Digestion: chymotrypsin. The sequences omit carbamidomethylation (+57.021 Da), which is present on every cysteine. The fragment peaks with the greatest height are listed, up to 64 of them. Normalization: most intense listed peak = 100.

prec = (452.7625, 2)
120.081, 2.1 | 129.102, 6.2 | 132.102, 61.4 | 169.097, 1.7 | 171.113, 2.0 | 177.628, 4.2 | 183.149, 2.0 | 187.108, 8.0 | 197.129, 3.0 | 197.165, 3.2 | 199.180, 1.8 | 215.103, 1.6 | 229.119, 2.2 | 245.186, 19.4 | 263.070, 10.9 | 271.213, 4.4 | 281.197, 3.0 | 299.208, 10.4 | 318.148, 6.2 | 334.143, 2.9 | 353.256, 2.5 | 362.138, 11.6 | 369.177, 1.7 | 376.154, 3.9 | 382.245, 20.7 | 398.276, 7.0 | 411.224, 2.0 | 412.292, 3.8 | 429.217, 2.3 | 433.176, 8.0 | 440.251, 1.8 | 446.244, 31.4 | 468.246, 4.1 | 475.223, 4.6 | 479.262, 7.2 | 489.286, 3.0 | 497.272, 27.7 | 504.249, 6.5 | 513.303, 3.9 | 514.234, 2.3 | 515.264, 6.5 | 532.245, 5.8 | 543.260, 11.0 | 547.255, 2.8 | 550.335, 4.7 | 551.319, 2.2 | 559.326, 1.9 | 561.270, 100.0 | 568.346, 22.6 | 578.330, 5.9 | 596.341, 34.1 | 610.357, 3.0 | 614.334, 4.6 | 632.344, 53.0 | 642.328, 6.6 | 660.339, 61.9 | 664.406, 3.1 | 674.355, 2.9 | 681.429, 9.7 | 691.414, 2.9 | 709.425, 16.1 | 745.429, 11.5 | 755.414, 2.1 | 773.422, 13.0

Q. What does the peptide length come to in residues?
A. The peptide is 8 residues long.

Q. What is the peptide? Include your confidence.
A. KGIM[+15.9949]DVLI
Probability: 0.99

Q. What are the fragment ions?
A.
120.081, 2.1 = ? | 129.102, 6.2 = ? | 132.102, 61.4 = y1 | 169.097, 1.7 = b2-17 | 171.113, 2.0 = int. GI | 177.628, 4.2 = ? | 183.149, 2.0 = ? | 187.108, 8.0 = int. DV-28 | 197.129, 3.0 = ? | 197.165, 3.2 = ? | 199.180, 1.8 = ? | 215.103, 1.6 = int. DV | 229.119, 2.2 = ? | 245.186, 19.4 = y2 | 263.070, 10.9 = int. M[+15.9949]D | 271.213, 4.4 = a3 | 281.197, 3.0 = b3-18 | 299.208, 10.4 = b3 | 318.148, 6.2 = int. GIM[+15.9949] | 334.143, 2.9 = ? | 353.256, 2.5 = ? | 362.138, 11.6 = int. M[+15.9949]DV | 369.177, 1.7 = ? | 376.154, 3.9 = int. IM[+15.9949]D | 382.245, 20.7 = b4-64 | 398.276, 7.0 = ? | 411.224, 2.0 = ? | 412.292, 3.8 = ? | 429.217, 2.3 = b4-17 | 433.176, 8.0 = int. GIM[+15.9949]D | 440.251, 1.8 = ? | 446.244, 31.4 = b4 | 468.246, 4.1 = ? | 475.223, 4.6 = int. IM[+15.9949]DV | 479.262, 7.2 = ? | 489.286, 3.0 = ? | 497.272, 27.7 = b5-64 | 504.249, 6.5 = ? | 513.303, 3.9 = ? | 514.234, 2.3 = ? | 515.264, 6.5 = ? | 532.245, 5.8 = ? | 543.260, 11.0 = b5-18 | 547.255, 2.8 = ? | 550.335, 4.7 = ? | 551.319, 2.2 = ? | 559.326, 1.9 = ? | 561.270, 100.0 = b5 | 568.346, 22.6 = ? | 578.330, 5.9 = ? | 596.341, 34.1 = b6-64 | 610.357, 3.0 = ? | 614.334, 4.6 = ? | 632.344, 53.0 = a6 | 642.328, 6.6 = b6-18 | 660.339, 61.9 = b6 | 664.406, 3.1 = ? | 674.355, 2.9 = ? | 681.429, 9.7 = ? | 691.414, 2.9 = ? | 709.425, 16.1 = b7-64 | 745.429, 11.5 = a7 | 755.414, 2.1 = b7-18 | 773.422, 13.0 = b7

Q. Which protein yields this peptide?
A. ADP/ATP translocase (Q17407), residues 56 to 63; the same sequence is also encoded elsewhere (other genes: 1).